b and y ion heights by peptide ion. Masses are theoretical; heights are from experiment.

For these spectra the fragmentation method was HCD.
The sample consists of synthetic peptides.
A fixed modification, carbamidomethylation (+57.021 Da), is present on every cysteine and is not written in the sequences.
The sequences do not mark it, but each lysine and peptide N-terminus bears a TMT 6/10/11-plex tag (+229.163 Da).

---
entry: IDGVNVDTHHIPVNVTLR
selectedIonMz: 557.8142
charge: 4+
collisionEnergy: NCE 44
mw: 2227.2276
peaks:
- [175.119, 42, "y1"]
- [288.203, 10, "y2"]
- [343.254, 21, "b1"]
- [389.251, 21, "y3"]
- [458.281, 73, "b2"]
- [488.319, 15, "y4"]
- [515.303, 100, "b3"]
- [590.812, 4, "b9^2"]
- [602.362, 33, "y5"]
- [614.371, 33, "b4"]
- [659.341, 3, "b10^2"]
- [701.430, 14, "y6"]
- [728.414, 32, "b5"]
- [798.483, 54, "y7"]
- [827.482, 5, "b6"]
- [911.567, 13, "y8"]
- [942.509, 21, "b7"]
- [943.498, 17, "y17^2"]
- [1027.565, 6, "b17^2"]
- [1043.557, 15, "b8"]
- [1048.626, 9, "y9"]
- [1180.616, 8, "b9"]

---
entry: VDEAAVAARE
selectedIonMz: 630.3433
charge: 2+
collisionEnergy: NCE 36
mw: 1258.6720
peaks:
- [148.060, 4, "y1"]
- [304.162, 6, "y2"]
- [329.239, 33, "b1"]
- [375.199, 6, "y3"]
- [444.266, 70, "b2"]
- [446.236, 10, "y4"]
- [545.304, 15, "y5"]
- [556.817, 52, "b9^2"]
- [573.308, 28, "b3"]
- [616.341, 16, "y6"]
- [644.345, 36, "b4"]
- [687.378, 49, "y7"]
- [715.382, 100, "b5"]
- [814.451, 52, "b6"]
- [816.421, 66, "y8"]
- [885.488, 34, "b7"]
- [931.448, 48, "y9"]
- [956.525, 12, "b8"]

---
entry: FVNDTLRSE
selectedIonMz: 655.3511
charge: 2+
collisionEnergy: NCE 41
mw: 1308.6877
peaks:
- [148.060, 7, "y1"]
- [235.092, 11, "y2"]
- [377.239, 45, "b1"]
- [391.194, 8, "y3"]
- [476.307, 31, "b2"]
- [504.278, 9, "y4"]
- [538.309, 4, "b7^2"]
- [590.350, 32, "b3"]
- [605.325, 80, "y5"]
- [705.377, 100, "b4"]
- [720.352, 6, "y6"]
- [806.425, 37, "b5"]
- [919.509, 10, "b6"]
- [933.464, 20, "y8"]

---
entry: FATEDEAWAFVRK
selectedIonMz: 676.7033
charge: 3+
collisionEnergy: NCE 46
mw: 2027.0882
peaks:
- [316.226, 4, "y3^2"]
- [376.276, 75, "y1"]
- [377.239, 56, "b1"]
- [389.760, 4, "y4^2"]
- [425.279, 3, "y5^2"]
- [448.276, 40, "b2"]
- [518.319, 4, "y6^2"]
- [532.377, 4, "y2"]
- [549.323, 29, "b3"]
- [553.837, 13, "y7^2"]
- [618.359, 14, "y8^2"]
- [631.445, 5, "y3"]
- [675.872, 3, "y9^2"]
- [678.366, 37, "b4"]
- [740.393, 1, "y10^2"]
- [778.514, 9, "y4"]
- [790.917, 4, "y11^2"]
- [793.393, 100, "b5"]
- [826.436, 5, "y12^2"]
- [826.917, 3, "b12^2"]
- [849.551, 14, "y5"]
- [922.436, 66, "b6"]
- [993.473, 52, "b7"]
- [1035.630, 11, "y6"]
- [1106.667, 12, "y7"]
- [1179.552, 6, "b8"]
- [1235.710, 10, "y8"]
- [1250.589, 5, "b9"]
- [1350.737, 7, "y9"]
- [1479.779, 5, "y10"]
- [1496.726, 5, "b11"]

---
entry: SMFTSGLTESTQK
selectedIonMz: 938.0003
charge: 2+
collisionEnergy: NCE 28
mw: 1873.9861
peaks:
- [317.202, 65, "b1"]
- [376.276, 100, "y1"]
- [448.243, 86, "b2"]
- [504.334, 44, "y2"]
- [595.311, 82, "b3"]
- [605.382, 34, "y3"]
- [692.414, 85, "y4"]
- [696.359, 70, "b4"]
- [783.391, 42, "b5"]
- [821.457, 38, "y5"]
- [840.412, 32, "b6"]
- [922.504, 77, "y6"]
- [953.496, 64, "b7"]
- [1035.588, 19, "y7"]
- [1054.544, 24, "b8"]
- [1092.610, 42, "y8"]
- [1179.642, 41, "y9"]
- [1183.587, 29, "b9"]
- [1270.619, 10, "b10"]
- [1280.690, 36, "y10"]
- [1427.758, 24, "y11"]
- [1499.725, 7, "b12"]
- [1558.798, 6, "y12"]

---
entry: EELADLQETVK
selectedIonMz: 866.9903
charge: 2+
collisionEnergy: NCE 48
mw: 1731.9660
peaks:
- [359.213, 79, "b1"]
- [376.276, 36, "y1"]
- [475.344, 9, "y2"]
- [488.255, 100, "b2"]
- [576.392, 7, "y3"]
- [601.339, 30, "b3"]
- [672.377, 15, "b4"]
- [705.434, 2, "y4"]
- [787.404, 62, "b5"]
- [833.493, 1, "y5"]
- [900.488, 5, "b6"]
- [1028.546, 2, "b7"]

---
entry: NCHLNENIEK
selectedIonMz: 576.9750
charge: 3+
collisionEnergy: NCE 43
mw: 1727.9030
peaks:
- [321.155, 79, "b3^2"]
- [344.213, 35, "b1"]
- [376.276, 63, "y1"]
- [377.697, 19, "b4^2"]
- [434.718, 40, "b5^2"]
- [499.240, 16, "b6^2"]
- [504.244, 100, "b2"]
- [505.318, 80, "y2"]
- [556.261, 6, "b7^2"]
- [618.402, 24, "y3"]
- [641.303, 93, "b3"]
- [732.445, 16, "y4"]
- [754.387, 10, "b4"]
- [861.488, 7, "y5"]
- [868.430, 4, "b5"]
- [975.531, 8, "y6"]
- [997.472, 4, "b6"]
- [1088.615, 1, "y7"]
- [1111.515, 1, "b7"]

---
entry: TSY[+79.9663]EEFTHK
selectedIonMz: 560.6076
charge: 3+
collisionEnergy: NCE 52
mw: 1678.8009
peaks:
- [257.171, 20, "y2^2"]
- [331.218, 21, "b1"]
- [376.276, 100, "y1"]
- [418.250, 26, "b2"]
- [513.335, 16, "y2"]
- [614.382, 7, "y3"]
- [661.280, 7, "b3"]
- [790.322, 11, "b4"]
- [919.365, 7, "b5"]